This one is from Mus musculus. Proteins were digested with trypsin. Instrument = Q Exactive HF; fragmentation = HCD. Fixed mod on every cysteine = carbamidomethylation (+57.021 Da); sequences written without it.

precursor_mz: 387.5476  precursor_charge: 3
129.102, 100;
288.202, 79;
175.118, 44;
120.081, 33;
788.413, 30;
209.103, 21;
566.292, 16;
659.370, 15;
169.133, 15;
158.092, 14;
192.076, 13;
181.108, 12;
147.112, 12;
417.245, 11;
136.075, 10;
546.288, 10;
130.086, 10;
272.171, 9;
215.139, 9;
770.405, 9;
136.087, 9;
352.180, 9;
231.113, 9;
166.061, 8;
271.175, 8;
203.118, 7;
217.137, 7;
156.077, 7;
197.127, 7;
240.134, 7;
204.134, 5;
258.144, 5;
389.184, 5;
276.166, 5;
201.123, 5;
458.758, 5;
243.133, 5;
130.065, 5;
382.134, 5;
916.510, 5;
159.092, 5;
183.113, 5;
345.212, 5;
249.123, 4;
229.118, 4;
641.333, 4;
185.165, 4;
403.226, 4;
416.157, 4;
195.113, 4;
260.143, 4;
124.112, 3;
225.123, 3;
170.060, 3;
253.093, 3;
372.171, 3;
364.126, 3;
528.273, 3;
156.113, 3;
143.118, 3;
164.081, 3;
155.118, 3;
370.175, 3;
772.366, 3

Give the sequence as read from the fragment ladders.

The precursor, m/z 387.5476 with charge state 3+, has neutral mass 1159.621 Da.

y series, read from the C-terminus, beginning at water plus a proton (19.018):
y1 175.118: +156.100 = R
y2 288.202: +113.084 = L/I
y3 417.245: +129.043 = E
y4 546.288: +129.043 = E
y5 659.370: +113.082 = L/I
y6 788.413: +129.043 = E
y7 916.510: +128.097 = K
Subtracting the last y ion from MH+: 244.12 = a gap that may be F + P, or L/I + M (this step gives no order)

From these steps alone: [244.12 Da]KELEELR. I and L are not distinguished.

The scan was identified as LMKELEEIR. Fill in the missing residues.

The gap of 244.12 is LM, calculated 244.125.
Peptide mass: 1159.627 Da (calculated).

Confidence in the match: near certain
Interpreted peaks: 158.092: y1-NH3+ | 175.118: y1+ | 217.137: a2+ | 271.175: y2-NH3+ | 288.202: y2+ | 389.184: internal-MKE | 417.245: y3+ | 458.758: y7++ | 528.273: y4-H2O+ | 546.288: y4+ | 659.370: y5+ | 770.405: y6-H2O+ | 788.413: y6+ | 916.510: y7+